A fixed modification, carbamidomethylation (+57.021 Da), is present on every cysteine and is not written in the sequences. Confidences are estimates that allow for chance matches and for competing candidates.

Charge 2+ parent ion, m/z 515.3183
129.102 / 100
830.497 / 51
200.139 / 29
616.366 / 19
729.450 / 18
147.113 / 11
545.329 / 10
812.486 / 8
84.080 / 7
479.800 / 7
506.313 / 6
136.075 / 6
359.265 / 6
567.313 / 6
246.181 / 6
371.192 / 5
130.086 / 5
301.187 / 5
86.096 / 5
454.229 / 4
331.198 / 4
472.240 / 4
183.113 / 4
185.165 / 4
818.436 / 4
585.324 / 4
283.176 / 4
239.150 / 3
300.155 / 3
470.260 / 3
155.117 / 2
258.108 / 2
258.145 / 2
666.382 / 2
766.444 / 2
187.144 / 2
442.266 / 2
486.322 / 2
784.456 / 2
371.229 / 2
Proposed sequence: AKTLAGELVK
Confidence in the match: 99%
PTMs: none
Molecular formula: C46H84N12O14
Explained intensity: 85%
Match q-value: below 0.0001
Measured neutral mass: 1028.622 Da
Assigned peaks: imm. K-NH3 84.08; imm. L/I 86.10; y1-H2O 129.10; y1-NH3 130.09; y1 147.11; b2-NH3 183.11; b2 200.14; y2 246.18; internal-AGE 258.11; b3-H2O 283.18; internal-GEL 300.16; b3 301.19; y3 359.27; internal-LAGE 371.19; b9++ 442.27; y9++ 479.80; p-H2O++ 506.31; y5 545.33; y6 616.37; y7 729.45; b8-H2O 766.44; b8 784.46; y8-H2O 812.49; y8 830.50

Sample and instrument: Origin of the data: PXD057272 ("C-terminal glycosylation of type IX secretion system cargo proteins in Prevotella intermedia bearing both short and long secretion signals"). This sample is of Prevotella intermedia ATCC 25611 = DSM 20706 origin. Conditions of this sample: strain: ATCC 25611; medium: brain-heart infusion and tryptic soy broth with hemin, vitamin K and cysteine; time: 24 h growth. The proteins had been digested by trypsin. Data acquired on Orbitrap Fusion Lumos.